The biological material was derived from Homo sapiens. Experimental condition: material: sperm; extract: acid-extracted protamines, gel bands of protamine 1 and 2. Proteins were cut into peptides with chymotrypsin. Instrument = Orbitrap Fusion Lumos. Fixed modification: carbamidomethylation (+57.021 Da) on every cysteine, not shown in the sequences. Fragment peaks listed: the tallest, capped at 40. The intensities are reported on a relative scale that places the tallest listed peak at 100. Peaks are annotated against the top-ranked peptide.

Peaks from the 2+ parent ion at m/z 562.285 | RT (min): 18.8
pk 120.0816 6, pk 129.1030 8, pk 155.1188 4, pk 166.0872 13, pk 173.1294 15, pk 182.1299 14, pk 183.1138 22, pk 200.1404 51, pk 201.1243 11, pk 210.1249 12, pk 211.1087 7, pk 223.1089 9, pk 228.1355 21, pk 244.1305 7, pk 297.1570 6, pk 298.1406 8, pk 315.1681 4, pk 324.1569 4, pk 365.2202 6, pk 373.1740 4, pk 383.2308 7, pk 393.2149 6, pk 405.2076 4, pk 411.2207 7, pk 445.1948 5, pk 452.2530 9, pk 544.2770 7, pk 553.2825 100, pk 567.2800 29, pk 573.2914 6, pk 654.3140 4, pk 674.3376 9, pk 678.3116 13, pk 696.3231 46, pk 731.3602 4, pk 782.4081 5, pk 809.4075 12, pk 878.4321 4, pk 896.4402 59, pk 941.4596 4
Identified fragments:
- 166.0872: y1 +F
- 223.1089: y2 +G
- 324.1569: y3 +T
- 452.2530: y4 +K
- 567.2800: y5 +D
- 696.3231: y6 +Q[Deamidated]
- 809.4075: y7 +L
- 405.2076: y7²⁺
- 896.4402: y8 +S
- 228.1355: b2 +QV
- 315.1681: b3 +S
- 678.3116: y6-H2O
- 878.4321: y8-H2O
- 210.1249: b2-H2O
- 211.1087: b2-NH3
- 297.1570: b3-H2O
- 298.1406: b3-NH3
- 654.3140: b6-H2O
- 782.4081: b7-H2O
- 941.4596: b9-NH3
- 200.1404: a2
- 553.2825: parent-H2O²⁺
- 173.1294: internal SL-CO
- 183.1138: internal SL-H2O
- 201.1243: internal SL
- 244.1305: internal DK
- 373.1740: internal Q[Deamidated]DK
- 445.1948: internal SLQ[Deamidated]D
- 120.0816: imm. F
Best hit: QVSLQ[Deamidated]DKTGF [0.99]
Modifications: deamidation on Q5 | Elemental formula: C49H78N12O18 | Calculated mass: 1122.5557 Da | Observed mass: 1122.555 Da